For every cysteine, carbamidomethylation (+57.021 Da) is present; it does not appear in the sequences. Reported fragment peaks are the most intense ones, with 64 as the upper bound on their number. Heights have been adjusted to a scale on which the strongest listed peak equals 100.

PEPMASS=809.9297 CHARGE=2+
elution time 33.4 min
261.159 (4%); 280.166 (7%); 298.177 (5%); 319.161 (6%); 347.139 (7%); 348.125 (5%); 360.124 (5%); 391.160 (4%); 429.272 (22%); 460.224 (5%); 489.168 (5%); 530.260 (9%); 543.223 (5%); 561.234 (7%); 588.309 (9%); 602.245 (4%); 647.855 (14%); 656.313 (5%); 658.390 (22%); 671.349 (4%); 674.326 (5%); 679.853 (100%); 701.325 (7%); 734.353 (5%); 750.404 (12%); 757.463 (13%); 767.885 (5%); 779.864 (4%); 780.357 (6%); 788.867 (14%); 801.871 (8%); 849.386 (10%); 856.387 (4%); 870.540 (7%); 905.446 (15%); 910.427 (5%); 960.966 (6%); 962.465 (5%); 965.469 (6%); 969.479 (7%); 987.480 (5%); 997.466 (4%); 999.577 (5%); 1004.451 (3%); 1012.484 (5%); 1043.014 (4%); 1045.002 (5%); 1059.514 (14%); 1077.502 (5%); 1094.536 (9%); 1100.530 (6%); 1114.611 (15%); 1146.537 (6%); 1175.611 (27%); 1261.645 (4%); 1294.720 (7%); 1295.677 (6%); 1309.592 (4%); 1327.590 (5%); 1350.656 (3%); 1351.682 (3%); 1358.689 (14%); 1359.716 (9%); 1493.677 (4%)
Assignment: FIPM[Oxidation]DELVGEALLR
Confidence: near certain
Formula: C73H119N17O22S | Precursor error: +0.8 ppm | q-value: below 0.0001 | Source protein: carbonic anhydrase (cynT, Q1D328) | Position in protein: 205-218 | Taxon: Myxococcus xanthus | Precursor neutral mass: 1617.845 Da
Fragment ions:
658.390 y6+
757.463 y7+ +V
870.540 y8+ +L
999.577 y9+ +E
1114.611 y10+ +D
1261.645 y11+ +M[Oxidation]
1358.689 y12+ +P
679.853 y12++
261.159 b2+ +FI
647.855 y12-CH4SO++
360.124 internal-PM[Oxidation]D
489.168 internal-PM[Oxidation]DE
602.245 internal-PM[Oxidation]DEL

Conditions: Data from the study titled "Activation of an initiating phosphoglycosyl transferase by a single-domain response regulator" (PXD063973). organism=Myxococcus xanthus DK 1622. The sample: strain: DK1622 background; material: cells. Digested with trypsin. MS/MS on Orbitrap Exploris 480, fragmentation by HCD.